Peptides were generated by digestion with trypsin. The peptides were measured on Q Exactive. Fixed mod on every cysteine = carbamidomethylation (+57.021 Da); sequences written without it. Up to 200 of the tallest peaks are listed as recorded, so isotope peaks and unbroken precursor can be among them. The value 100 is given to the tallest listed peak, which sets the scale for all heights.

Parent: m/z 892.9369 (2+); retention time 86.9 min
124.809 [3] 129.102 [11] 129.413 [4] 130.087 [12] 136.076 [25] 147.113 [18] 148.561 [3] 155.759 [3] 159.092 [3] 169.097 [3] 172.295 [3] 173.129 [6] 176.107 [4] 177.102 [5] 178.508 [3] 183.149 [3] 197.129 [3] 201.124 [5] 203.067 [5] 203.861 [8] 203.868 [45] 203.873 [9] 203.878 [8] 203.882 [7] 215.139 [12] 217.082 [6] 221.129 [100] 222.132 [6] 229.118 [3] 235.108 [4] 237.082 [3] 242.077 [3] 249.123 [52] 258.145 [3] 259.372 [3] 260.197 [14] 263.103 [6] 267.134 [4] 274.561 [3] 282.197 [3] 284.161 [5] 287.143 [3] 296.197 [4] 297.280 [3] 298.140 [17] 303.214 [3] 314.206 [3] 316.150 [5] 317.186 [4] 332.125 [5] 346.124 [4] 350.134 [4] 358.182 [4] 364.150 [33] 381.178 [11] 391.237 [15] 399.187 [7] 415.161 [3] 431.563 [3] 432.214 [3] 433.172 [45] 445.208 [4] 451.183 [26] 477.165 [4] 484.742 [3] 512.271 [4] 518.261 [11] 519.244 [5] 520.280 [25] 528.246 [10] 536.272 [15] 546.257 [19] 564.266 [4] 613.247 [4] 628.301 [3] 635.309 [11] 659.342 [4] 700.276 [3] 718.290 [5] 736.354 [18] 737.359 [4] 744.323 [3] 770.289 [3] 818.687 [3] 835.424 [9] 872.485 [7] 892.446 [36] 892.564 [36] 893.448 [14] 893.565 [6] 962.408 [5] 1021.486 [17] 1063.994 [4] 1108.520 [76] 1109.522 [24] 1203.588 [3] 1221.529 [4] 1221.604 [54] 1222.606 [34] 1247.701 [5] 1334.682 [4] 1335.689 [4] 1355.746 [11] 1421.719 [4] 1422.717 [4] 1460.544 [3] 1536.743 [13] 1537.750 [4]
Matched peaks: 129.102 y1-H2O, 130.087 y1-NH3, 147.113 y1, 173.129 int. SI-CO, 201.124 int. SI, 203.067 int. DS, 217.082 int. SE, 221.129 a2, 222.132 a2 13C, 235.108 int. FD-CO, 249.123 b2, 258.145 int. GVT, 260.197 y2, 263.103 int. FD, 296.197 int. SIL-H2O, 298.140 int. DSI-H2O, 314.206 int. SIL, 316.150 int. DSI, 332.125 int. FDS-H2O, 346.124 int. TDE, 350.134 int. FDS, 364.150 b3, 391.237 y3, 433.172 b4-H2O, 451.183 b4, 477.165 int. TDEM, 520.280 y4, 536.272 a5, 546.257 b5-H2O, 564.266 b5, 635.309 y5, 659.342 b6-H2O, 736.354 y6, 737.359 y6 13C, 835.424 y7, 1021.486 y9, 1108.520 y10, 1109.522 y10 13C, 1203.588 y11-H2O, 1221.604 y11, 1222.606 y11 13C, 1334.682 y12, 1335.689 y12 13C, 1421.719 y13, 1422.717 y13 13C, 1536.743 y14, 1537.750 y14 13C
Putative peptide: TFDSILSEGVTDEMIK
Confidence in the match: 99%
Elemental formula: C77H125N17O29S
Theoretical neutral mass: 1783.8550 Da
Error: +2.4 ppm
Share of listed intensity explained: 65%
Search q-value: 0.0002